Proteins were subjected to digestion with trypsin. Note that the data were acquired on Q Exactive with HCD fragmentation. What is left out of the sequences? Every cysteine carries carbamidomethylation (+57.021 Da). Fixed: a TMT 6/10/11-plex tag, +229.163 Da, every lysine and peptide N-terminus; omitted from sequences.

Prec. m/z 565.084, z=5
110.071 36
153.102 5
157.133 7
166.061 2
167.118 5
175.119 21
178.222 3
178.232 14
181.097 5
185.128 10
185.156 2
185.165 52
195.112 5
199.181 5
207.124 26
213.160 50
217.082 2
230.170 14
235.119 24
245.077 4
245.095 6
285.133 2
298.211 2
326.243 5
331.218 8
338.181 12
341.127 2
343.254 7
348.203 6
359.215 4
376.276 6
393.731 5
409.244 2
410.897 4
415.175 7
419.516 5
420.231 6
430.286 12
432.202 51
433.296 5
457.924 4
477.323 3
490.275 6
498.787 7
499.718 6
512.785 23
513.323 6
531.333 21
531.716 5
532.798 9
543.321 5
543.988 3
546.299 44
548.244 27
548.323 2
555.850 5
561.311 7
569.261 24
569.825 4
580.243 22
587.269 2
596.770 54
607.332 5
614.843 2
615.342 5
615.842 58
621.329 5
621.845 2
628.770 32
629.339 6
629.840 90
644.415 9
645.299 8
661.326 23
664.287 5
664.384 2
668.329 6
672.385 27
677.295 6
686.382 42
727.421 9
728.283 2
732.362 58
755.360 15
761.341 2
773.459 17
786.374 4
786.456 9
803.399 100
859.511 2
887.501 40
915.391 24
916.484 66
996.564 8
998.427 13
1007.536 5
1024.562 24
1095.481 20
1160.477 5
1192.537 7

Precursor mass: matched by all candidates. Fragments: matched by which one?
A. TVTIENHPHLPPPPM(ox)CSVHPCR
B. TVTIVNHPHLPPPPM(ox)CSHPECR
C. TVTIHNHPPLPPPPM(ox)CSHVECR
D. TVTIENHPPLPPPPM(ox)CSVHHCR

A; TVTIENHPHLPPPPM(ox)CSVHPCR.

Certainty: firm
What each peak is: 110.071 immonium H, 175.119 y1, 230.170 intact tag, 285.133 y4 2+, 331.218 b1, 348.203 int. PHL, 415.175 y3-NH3, 419.516 y10 3+, 420.231 b9 3+, 430.286 b2, 432.202 y3, 457.924 b10 3+, 490.275 b11 3+, 499.718 y8-CH4SO 2+, 512.785 b7 2+, 513.323 b3-H2O, 531.333 b3, 531.716 y8 2+, 548.244 y9-CH4SO 2+, 561.311 b8 2+, 569.261 y4, 580.243 y9 2+, 596.770 y10-CH4SO 2+, 621.329 b9-NH3 2+, 628.770 y10 2+, 629.840 b9 2+, 644.415 b4, 645.299 y11-CH4SO 2+, 668.329 y5, 677.295 y11 2+, 686.382 b10 2+, 728.283 int. PM(ox)CSVH, 755.360 y6, 773.459 b5, 859.511 a6, 887.501 b6, 915.391 y7, 996.564 a7, 998.427 y8-CH4SO, 1007.536 b7-NH3, 1024.562 b7, 1095.481 y9-CH4SO, 1192.537 y10-CH4SO